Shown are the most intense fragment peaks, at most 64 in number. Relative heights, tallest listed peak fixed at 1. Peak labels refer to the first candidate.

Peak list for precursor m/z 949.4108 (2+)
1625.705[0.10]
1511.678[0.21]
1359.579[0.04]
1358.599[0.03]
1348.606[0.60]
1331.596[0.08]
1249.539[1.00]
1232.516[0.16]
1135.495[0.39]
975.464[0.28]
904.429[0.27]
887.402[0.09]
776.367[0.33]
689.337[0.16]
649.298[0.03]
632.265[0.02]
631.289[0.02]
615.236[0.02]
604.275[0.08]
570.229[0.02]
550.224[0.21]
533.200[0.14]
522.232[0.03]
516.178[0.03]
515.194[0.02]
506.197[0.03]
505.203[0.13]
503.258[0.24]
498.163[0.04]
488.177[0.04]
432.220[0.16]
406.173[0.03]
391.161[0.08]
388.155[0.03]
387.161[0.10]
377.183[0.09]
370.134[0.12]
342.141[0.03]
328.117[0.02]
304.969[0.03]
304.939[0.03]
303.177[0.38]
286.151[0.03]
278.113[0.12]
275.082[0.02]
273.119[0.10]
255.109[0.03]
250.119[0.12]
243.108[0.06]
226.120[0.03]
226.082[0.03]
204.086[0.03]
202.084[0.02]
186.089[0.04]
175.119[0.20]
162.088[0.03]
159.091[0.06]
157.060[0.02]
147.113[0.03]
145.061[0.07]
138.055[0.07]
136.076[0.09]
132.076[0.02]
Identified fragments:
136.076,immonium Y
145.061,b2
159.091,immonium W
175.119,y1
186.089,int GQ
243.108,int QN
250.119,int NY-CO
255.109,b3-H2O
273.119,b3
275.082,int NC[Carbamidomethyl]
278.113,int NY
286.151,y2-NH3
303.177,y2
370.134,b4-NH3
377.183,int NYV
387.161,b4
406.173,int QNY
432.220,y3
503.258,y4
522.232,a5
533.200,b5-NH3
550.224,b5
631.289,b6-H2O
632.265,b6-NH3
649.298,b6
689.337,y5
776.367,y6
887.402,y7-NH3
904.429,y7
975.464,y8
1135.495,y9
1232.516,y10-NH3
1249.539,y10
1348.606,y11
1511.678,y12
1625.705,y13
Best candidate: SGQNYVNC[Carbamidomethyl]AQSWAEQR
Probability correct: 0.90
Molecular formula: C78H116N26O28S | Calculated monoisotopic mass: 1896.8173 Da | Error: -5.4 ppm | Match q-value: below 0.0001 | Protein match: Uncharacterized protein (DPMN_014660, A0A9D4NA31) | Neutral mass: 1896.807 Da

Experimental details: The sample was prepared from Dreissena polymorpha. Proteolysis: trypsin. Data were collected on Q Exactive.